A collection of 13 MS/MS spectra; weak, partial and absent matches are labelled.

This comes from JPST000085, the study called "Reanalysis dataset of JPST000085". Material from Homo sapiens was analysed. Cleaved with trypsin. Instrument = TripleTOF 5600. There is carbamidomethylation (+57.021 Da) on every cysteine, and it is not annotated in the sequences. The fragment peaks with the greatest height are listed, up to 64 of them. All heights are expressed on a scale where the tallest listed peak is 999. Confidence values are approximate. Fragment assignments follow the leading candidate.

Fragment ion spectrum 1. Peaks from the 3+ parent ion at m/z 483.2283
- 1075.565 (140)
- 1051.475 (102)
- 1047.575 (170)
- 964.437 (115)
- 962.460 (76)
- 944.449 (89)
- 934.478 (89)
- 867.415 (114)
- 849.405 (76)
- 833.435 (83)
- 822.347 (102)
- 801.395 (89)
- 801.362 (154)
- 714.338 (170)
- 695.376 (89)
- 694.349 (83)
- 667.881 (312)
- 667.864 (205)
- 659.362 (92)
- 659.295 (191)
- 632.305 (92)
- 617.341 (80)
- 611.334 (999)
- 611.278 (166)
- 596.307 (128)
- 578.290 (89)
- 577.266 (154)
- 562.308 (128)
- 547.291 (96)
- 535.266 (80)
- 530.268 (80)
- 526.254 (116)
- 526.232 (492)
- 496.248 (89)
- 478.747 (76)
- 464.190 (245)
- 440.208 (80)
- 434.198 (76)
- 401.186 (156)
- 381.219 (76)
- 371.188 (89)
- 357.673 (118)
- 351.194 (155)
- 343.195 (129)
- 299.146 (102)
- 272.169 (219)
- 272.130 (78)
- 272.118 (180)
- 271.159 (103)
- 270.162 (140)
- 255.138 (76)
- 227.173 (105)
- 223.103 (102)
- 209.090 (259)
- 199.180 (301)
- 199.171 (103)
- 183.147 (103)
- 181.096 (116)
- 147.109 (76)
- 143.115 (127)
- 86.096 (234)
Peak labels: 464.190 y3 +CER | 577.266 y4 +L | 714.338 y5 +H | 357.673 y5^2 | 801.362 y6 +S | 401.186 y6^2 | 964.437 y7 +Y | 1051.475 y8 +S | 526.232 y8^2 | 611.278 y10^2 +GL | 440.208 y11^3 +P | 209.090 b2-H2O | 86.096 imm. L/I
Proposed peptide: EPGLSYSHLCER
Match confidence: very likely, 90%
Explained intensity: 27% | Neutral mass: 1446.663 Da

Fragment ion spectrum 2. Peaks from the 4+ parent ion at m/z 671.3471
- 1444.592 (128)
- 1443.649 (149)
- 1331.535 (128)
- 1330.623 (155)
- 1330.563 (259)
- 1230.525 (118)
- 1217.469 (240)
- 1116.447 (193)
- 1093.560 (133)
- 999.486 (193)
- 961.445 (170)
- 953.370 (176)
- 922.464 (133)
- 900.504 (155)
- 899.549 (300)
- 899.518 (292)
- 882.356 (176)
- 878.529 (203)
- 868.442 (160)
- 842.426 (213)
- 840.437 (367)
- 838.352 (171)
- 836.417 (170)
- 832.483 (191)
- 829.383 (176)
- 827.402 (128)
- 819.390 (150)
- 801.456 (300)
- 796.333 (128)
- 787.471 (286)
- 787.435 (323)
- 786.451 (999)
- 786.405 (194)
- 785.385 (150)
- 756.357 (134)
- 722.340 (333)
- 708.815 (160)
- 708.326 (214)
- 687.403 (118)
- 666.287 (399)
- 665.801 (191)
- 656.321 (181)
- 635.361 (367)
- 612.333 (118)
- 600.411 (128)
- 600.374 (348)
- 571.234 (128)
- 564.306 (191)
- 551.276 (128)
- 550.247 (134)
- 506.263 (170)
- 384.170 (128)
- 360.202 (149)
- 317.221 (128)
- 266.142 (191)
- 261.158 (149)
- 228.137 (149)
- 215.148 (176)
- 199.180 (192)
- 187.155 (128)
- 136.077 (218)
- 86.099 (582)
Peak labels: 317.221 y3 +VAK | 600.374 y6 +PSV | 786.451 y8 +DA | 899.518 y9 +I | 842.426 b7 | 1330.563 b11 | 1443.649 b12 +L | 722.340 b12^2 | 86.099 imm. L/I | 136.077 imm. Y
Proposed peptide: LTYAQHQEEDDLLNLIDAPSVVAK
Match confidence: very likely, 90%
Explained intensity: 27% | Neutral mass: 2681.359 Da

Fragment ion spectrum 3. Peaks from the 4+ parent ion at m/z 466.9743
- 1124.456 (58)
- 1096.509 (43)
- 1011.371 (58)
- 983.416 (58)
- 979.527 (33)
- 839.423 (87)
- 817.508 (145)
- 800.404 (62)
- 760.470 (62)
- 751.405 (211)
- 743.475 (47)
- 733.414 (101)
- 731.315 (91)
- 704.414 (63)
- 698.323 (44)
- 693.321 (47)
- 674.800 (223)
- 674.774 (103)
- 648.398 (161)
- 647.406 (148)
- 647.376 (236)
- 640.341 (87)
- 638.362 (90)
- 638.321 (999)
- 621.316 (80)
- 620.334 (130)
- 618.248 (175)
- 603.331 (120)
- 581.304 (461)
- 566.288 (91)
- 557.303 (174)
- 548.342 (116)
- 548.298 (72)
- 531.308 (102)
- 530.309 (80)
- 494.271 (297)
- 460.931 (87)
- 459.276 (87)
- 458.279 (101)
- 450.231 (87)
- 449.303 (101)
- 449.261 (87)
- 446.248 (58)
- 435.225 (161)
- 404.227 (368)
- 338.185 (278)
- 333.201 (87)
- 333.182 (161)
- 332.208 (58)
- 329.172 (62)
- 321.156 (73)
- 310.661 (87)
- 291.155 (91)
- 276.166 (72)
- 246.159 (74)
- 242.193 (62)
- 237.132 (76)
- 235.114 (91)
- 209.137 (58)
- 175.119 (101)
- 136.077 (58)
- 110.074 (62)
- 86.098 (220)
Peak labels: 175.119 y1 +R | 276.166 y2 +T | 333.182 y3 +G | 404.227 y4 +A | 979.527 y9 | 338.185 b3 +SHL | 566.288 b5 +LD | 983.416 b8 +CCP | 618.248 b10^2 +HD | 674.800 b11^2 +I | 86.098 imm. L/I | 110.074 imm. H
Proposed peptide: SHLLDCCPHDILAGTR
Match confidence: near certain, 99%
Explained intensity: 23% | Neutral mass: 1863.868 Da

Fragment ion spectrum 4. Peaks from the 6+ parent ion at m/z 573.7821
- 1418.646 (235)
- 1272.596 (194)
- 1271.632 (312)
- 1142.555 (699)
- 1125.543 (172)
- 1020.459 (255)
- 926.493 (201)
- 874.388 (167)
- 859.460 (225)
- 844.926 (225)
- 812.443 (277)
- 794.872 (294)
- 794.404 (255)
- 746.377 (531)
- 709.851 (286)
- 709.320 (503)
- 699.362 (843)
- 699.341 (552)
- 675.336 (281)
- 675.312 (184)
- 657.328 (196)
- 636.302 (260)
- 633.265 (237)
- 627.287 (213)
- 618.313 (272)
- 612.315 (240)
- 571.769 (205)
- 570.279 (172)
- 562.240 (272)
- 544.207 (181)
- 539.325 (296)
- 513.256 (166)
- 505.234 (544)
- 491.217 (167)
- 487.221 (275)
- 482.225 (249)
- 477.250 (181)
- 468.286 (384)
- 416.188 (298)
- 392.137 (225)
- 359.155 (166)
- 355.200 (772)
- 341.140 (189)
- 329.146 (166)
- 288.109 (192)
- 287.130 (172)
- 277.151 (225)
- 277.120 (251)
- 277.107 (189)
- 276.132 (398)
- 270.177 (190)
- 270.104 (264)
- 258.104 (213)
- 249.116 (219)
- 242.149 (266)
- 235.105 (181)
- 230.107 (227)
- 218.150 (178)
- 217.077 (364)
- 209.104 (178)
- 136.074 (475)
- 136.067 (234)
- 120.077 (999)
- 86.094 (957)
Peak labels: 218.150 y2 +AK | 355.200 y3 +H | 468.286 y4 +I | 539.325 y5 +A | 699.362 y6 +C | 812.443 y7 +L | 926.493 y8 +N | 1142.555 y10 +DT | 571.769 y10^2 | 636.302 y11^2 +E | 1418.646 y12 +F | 709.851 y12^2 | 794.872 y14^2 +GL | 276.132 b2 +FQ | 505.234 b5 +SAA | 618.313 b6 +I | 675.336 b7 +G | 746.377 b8 +A | 859.460 b9 +L | 1125.543 y10-NH3 | 627.287 y11-H2O^2 | 416.188 b4-H2O | 487.221 b5-H2O | 657.328 b7-H2O | 235.105 int AY | 242.149 int LQ | 258.104 int QE | 270.177 int LVG | 277.151 int YL | 359.155 int ASEA | 86.094 imm. L/I | 120.077 imm. F | 136.074 imm. Y
Proposed peptide: FQSAAIGALQEASEAYLVGLFEDTNLCAIHAK
Match confidence: very likely, 90%
Explained intensity: 62% | Neutral mass: 3436.649 Da

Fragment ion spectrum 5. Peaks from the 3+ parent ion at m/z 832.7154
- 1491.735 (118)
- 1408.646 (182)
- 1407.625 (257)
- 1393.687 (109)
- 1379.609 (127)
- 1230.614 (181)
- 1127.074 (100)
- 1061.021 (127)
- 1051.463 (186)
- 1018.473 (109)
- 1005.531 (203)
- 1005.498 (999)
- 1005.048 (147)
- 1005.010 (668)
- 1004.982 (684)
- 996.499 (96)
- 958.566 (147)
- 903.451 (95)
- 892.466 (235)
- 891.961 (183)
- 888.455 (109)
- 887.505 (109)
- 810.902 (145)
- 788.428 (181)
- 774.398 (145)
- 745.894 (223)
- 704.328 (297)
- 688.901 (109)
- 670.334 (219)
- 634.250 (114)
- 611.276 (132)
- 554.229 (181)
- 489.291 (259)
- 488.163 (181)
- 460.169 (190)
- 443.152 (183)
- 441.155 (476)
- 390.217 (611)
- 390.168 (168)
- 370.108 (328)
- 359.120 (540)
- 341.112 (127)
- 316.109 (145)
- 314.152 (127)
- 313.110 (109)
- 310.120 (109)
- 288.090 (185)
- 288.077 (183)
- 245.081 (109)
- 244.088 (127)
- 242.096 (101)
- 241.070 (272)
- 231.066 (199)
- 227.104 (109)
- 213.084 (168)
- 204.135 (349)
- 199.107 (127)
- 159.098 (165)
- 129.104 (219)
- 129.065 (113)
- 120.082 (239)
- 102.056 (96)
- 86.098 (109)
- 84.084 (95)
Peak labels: 204.135 y2 +GK | 390.217 y3 +W | 489.291 y4 +V | 788.428 y7 +GEL | 745.894 y14^2 | 891.961 y16^2 +YE | 1004.982 y18^2 +PE | 129.065 b2 +AG | 244.088 b3 +D | 359.120 b4 +D | 488.163 b5 +E | 129.104 y1-H2O | 341.112 b4-H2O | 460.169 a5 | 390.168 int PEY | 86.098 imm. L/I | 102.056 imm. E | 120.082 imm. F | 892.466 y16^2 13C
Proposed peptide: AGDDEPEYEDGRGFGIGELVWGK
Match confidence: very likely, 90%
Explained intensity: 36% | Neutral mass: 2495.124 Da

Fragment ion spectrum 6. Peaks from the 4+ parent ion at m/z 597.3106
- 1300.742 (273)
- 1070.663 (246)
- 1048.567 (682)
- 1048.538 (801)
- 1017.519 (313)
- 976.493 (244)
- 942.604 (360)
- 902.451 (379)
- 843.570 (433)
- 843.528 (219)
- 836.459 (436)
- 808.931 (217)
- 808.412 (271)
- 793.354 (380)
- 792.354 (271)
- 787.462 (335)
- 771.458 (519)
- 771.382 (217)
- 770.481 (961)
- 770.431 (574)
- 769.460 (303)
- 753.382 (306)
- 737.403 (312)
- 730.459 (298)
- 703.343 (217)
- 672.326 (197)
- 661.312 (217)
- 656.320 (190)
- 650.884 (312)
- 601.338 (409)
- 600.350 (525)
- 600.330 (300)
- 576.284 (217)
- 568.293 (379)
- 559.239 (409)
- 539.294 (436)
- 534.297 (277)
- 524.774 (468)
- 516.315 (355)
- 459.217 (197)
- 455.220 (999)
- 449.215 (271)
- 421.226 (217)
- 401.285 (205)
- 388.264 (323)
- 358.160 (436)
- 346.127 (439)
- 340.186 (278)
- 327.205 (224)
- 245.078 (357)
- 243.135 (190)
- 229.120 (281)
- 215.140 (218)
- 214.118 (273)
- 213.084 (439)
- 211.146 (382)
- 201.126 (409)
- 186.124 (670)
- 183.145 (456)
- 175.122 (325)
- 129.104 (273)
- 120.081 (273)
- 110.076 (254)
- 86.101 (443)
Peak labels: 600.330 y5 | 737.403 y6 +H | 836.459 y7 +V | 1048.538 y9 +PD | 524.774 y9^2 | 703.343 y12^2 +EDI | 808.412 y14^2 +PI | 214.118 b2 +NV | 559.239 b5 +TED | 672.326 b6 +L | 771.382 b7 +V | 243.135 y4-H2O^2 | 753.382 b7-H2O | 186.124 a2 | 340.186 int PIE | 358.160 int EDL | 449.215 int PDVH | 568.293 int PIEDI
Proposed peptide: NVTEDLVPIEDIPDVHPDLQK
Match confidence: very likely, 90%
Explained intensity: 28% | Neutral mass: 2385.213 Da

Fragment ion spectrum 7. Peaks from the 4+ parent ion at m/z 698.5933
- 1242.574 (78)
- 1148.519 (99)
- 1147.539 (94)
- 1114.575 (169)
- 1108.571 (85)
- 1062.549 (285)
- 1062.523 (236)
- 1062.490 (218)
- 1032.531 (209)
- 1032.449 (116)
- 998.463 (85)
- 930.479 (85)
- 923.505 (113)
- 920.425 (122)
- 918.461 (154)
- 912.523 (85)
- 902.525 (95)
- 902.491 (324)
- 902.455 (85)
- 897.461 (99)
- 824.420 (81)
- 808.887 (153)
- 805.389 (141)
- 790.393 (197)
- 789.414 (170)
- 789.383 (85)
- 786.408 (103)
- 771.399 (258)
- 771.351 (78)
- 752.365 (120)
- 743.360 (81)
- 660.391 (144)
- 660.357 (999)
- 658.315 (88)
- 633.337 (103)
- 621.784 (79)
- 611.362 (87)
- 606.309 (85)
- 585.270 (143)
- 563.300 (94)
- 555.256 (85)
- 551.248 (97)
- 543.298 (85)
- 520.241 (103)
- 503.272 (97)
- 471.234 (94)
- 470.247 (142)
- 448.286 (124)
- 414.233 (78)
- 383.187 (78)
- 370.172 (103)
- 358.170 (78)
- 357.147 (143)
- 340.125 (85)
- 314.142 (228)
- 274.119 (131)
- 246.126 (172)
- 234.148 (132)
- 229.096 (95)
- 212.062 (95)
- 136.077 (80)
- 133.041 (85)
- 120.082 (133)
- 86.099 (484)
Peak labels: 234.148 y2 +SK | 448.286 y4 +TI | 563.300 y5 +D | 660.357 y6 +P | 789.414 y7 +E | 902.491 y8 +I | 1062.523 y9 +C | 229.096 b2 +NN | 357.147 b3 +Q | 470.247 b4 +L | 585.270 b5 +D | 1242.574 b11 | 621.784 b11^2 | 808.887 b14^2 +FLN | 771.399 y7-H2O | 824.420 y14-NH3^2 | 340.125 b3-NH3 | 555.256 b10-H2O^2 | 743.360 b13-NH3^2 | 520.241 int KEDF | 86.099 imm. L/I | 120.082 imm. F
Proposed peptide: NNQLDPTSKEDFLNICIEPDTISK
Match confidence: very likely, 90%
Explained intensity: 46% | Neutral mass: 2790.344 Da

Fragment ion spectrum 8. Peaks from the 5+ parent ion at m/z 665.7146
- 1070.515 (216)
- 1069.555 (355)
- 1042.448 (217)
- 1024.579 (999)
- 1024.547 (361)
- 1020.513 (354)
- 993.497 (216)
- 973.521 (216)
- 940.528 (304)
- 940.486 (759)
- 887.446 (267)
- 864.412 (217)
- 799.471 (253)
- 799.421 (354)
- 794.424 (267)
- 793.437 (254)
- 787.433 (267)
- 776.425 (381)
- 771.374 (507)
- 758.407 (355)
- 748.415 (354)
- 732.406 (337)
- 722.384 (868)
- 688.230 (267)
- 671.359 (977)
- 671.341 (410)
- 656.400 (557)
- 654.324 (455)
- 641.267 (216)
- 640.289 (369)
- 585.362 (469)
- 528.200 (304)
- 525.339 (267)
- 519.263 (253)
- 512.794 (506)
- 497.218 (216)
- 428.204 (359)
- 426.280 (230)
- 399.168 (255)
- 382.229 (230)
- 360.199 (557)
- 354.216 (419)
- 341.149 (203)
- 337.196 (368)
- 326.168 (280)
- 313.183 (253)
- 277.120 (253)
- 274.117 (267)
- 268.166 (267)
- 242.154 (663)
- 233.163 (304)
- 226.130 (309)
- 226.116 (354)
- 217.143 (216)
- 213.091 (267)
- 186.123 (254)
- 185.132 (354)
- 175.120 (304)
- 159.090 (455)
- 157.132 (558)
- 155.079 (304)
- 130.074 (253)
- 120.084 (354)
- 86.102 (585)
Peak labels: 175.120 y1 +R | 360.199 y3 +NA | 671.341 y6 +PVD | 1024.547 y9 +PQK | 771.374 y13^2 | 864.412 y14^2 +W | 242.154 b3 +ALG | 313.183 b4 +A | 525.339 b6 +LV | 887.446 b9 +DSC | 654.324 y6-NH3 | 157.132 a2 | 268.166 int PGL | 354.216 int PQK | 399.168 int PDW | 159.090 imm. W
Proposed peptide: ALGALVDSCAPGLCPDWESWDPQKPVDNAR
Match confidence: very likely, 90%
Explained intensity: 27% | Neutral mass: 3323.537 Da

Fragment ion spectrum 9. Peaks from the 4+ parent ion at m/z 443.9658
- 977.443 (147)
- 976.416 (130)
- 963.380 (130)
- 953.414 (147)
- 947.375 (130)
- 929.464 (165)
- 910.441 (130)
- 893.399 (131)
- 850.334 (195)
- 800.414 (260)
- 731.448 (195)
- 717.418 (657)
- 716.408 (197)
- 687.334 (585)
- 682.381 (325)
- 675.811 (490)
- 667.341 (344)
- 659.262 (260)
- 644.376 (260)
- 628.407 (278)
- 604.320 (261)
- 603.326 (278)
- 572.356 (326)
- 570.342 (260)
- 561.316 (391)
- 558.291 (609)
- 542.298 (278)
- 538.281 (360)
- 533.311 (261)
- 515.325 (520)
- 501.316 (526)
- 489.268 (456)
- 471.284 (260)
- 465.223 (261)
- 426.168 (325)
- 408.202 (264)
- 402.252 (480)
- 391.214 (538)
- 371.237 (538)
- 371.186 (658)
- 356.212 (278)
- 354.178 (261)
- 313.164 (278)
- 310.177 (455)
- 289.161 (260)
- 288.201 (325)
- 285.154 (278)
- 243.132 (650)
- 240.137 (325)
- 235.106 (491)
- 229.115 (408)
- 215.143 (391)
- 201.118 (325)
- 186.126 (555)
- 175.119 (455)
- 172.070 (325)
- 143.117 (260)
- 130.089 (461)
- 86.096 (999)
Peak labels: 310.177 y2 +YK | 538.281 y4 +DI | 667.341 y5 +E | 243.132 b2 +IE | 371.186 b3 +Q | 675.811 b11^2 | 893.399 y7-NH3 | 215.143 a2 | 86.096 imm. L/I
Proposed peptide: IEQLQNHENEDIYK
Match confidence: very likely, 90%
Explained intensity: 22% | Neutral mass: 1771.834 Da

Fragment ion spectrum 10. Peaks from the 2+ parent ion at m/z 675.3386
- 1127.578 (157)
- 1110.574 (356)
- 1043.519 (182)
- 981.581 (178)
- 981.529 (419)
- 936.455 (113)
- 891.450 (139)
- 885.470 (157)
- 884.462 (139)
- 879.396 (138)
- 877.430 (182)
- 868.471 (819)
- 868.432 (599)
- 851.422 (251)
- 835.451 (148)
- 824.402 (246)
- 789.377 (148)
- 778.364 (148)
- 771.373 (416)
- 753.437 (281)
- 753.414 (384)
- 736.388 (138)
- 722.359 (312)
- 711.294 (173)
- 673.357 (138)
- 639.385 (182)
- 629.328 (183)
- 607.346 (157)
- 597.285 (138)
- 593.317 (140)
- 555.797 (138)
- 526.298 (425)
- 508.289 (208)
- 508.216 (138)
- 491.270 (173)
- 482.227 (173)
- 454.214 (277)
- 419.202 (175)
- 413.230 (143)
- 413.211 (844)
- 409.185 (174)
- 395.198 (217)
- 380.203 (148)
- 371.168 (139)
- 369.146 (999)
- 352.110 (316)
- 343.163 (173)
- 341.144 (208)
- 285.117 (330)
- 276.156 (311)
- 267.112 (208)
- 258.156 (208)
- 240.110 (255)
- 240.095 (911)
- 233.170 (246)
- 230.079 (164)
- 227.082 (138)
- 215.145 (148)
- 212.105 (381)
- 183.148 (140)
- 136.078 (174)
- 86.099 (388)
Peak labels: 276.156 y2 +EK | 413.211 y3 +H | 526.298 y4 +L | 639.385 y5 +L | 753.414 y6 +N | 981.529 y8 +LD | 491.270 y8^2 | 1110.574 y9 +E | 555.797 y9^2 | 240.095 b2 +(-17.03)-QQ | 369.146 b3 +E | 482.227 b4 +L | 711.294 b6 +DN | 395.198 y3-H2O | 508.289 y4-H2O | 736.388 y6-NH3 | 851.422 y7-NH3 | 352.110 b3-NH3 | 212.105 a2 | 341.144 a3 | 230.079 int DN | 343.163 int LDN | 86.099 imm. L/I
Proposed peptide: (-17.03)-QQELDNLLHEK
Match confidence: near certain, 99%
Explained intensity: 49% | Neutral mass: 1348.663 Da

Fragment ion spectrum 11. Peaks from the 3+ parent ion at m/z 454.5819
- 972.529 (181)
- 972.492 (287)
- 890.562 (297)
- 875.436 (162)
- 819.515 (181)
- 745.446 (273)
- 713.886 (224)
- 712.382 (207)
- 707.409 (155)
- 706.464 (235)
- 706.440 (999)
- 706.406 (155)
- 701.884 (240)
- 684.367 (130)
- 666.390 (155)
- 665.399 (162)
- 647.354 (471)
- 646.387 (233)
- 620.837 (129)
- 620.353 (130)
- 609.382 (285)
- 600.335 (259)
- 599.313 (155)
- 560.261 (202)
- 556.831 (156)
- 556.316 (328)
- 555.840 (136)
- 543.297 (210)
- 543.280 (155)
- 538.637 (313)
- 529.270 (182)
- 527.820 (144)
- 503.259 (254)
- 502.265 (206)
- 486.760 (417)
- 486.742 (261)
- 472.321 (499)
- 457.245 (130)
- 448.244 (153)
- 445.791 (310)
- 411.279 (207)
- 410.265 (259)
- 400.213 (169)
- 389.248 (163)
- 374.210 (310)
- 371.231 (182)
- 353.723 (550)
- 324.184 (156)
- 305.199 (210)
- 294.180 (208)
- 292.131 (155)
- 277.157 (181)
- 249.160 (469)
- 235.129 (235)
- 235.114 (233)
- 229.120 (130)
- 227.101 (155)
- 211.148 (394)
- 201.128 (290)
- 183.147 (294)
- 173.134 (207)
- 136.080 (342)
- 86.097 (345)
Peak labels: 235.114 y3^2 +YMR | 972.492 y7 | 486.760 y7^2 | 543.297 y8^2 +I | 277.157 b2 +LY | 249.160 a2 | 86.097 imm. L/I
Proposed peptide: LYIIFSRYMR
Match confidence: long shot, 30%
Could also be: YLIFFKCKDK (long shot, 5%)
More than one sequence is compatible with the scan.
Neutral mass: 1360.724 Da

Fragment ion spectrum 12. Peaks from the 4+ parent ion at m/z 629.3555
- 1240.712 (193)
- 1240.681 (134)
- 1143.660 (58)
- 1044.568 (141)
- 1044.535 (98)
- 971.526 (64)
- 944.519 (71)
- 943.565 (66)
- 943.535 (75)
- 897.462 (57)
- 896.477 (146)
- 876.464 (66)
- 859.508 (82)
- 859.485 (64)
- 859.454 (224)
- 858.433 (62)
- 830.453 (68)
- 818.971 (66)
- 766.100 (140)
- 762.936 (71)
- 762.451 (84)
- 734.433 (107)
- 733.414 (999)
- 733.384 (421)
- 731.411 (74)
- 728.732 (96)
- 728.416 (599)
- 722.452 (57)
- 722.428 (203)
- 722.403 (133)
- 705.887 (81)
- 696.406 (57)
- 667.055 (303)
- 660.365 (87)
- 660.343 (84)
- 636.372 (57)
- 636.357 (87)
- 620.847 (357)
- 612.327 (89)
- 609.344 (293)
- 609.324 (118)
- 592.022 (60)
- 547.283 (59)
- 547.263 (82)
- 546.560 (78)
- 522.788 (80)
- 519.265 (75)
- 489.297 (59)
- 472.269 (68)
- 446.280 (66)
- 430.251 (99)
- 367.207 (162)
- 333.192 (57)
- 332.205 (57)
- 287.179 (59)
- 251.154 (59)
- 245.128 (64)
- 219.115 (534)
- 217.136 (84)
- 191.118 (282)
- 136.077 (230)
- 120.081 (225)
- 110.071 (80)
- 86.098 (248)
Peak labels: 333.192 y3 +SAR | 446.280 y4 +L | 609.344 y5 +Y | 722.428 y6 +I | 859.485 y7 +H | 430.251 y7^2 | 1044.568 y9 +GQ | 522.788 y9^2 | 1143.660 y10 +V | 1240.681 y11 +P | 620.847 y11^2 | 762.451 y14^2 +LGL | 592.022 y16^3 +HI | 667.055 y18^3 +PQ | 728.416 y20^3 +PS | 546.560 y20^4 | 766.100 y21^3 +L | 219.115 b2 +FA | 332.205 b3 +L | 612.327 y11-NH3^2 | 191.118 a2 | 251.154 int HI | 86.098 imm. L/I | 110.071 imm. H | 120.081 imm. F | 136.077 imm. Y
Proposed peptide: FALPSPQHILGLPVGQHIYLSAR
Match confidence: near certain, 99%
Explained intensity: 50% | Neutral mass: 2513.393 Da

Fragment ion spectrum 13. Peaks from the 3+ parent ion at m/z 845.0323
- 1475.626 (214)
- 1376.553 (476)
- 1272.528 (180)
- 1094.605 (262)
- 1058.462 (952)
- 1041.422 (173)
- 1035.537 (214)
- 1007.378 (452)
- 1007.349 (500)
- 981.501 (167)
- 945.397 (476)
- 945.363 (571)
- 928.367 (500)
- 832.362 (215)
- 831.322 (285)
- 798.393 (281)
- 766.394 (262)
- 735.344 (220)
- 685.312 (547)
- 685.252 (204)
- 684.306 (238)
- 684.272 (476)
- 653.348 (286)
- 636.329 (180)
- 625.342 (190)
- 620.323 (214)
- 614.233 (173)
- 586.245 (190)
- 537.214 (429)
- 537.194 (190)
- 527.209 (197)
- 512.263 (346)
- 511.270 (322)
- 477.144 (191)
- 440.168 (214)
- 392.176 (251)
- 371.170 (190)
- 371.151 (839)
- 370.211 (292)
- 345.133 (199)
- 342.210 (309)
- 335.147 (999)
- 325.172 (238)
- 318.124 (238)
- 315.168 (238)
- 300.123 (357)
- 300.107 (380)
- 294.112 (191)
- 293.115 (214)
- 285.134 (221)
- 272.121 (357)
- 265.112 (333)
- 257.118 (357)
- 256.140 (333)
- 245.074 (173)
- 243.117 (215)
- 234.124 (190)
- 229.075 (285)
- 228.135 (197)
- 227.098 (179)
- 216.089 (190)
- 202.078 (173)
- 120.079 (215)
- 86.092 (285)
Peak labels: 335.147 y2 +CR | 537.214 y4 +SD | 684.272 y5 +F | 945.397 y7 +NF | 1058.462 y8 +L | 370.211 b4 | 653.348 b6 +PW | 1376.553 b12 | 1475.626 b13 +V | 318.124 y2-NH3 | 928.367 y7-NH3 | 342.210 a4 | 625.342 a6 | 371.170 int PWS | 120.079 imm. F
Proposed peptide: AQGLPWSCTMEDVLNFFSDCR
Match confidence: very likely, 90%
Explained intensity: 32% | Neutral mass: 2532.075 Da